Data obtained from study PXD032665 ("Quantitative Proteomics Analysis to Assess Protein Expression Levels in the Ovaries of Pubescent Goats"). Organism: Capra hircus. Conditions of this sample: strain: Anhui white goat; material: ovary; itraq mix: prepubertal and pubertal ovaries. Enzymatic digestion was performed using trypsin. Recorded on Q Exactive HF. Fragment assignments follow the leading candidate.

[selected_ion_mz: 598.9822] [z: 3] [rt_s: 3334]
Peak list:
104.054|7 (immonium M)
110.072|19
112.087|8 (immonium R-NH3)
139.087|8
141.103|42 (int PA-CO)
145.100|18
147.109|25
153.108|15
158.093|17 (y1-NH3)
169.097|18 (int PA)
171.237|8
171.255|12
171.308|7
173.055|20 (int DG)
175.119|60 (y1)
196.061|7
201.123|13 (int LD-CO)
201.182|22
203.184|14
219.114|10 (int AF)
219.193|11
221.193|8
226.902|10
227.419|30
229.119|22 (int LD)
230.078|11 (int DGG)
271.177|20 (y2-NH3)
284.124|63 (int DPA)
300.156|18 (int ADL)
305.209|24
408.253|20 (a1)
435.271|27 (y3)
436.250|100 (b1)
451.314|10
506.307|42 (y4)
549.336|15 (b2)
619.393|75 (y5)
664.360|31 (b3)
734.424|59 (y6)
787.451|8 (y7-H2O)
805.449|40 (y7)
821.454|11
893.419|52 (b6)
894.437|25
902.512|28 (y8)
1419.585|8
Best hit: [iTRAQ8plex]-MLDGGDPADLAFLR (prob. 99%)
Modifications: an iTRAQ 8-plex tag on the N-terminus
Chemical formula: C72[13C]7H127N20[15N]O24S
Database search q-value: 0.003
Cleavage: one end was not made by the enzyme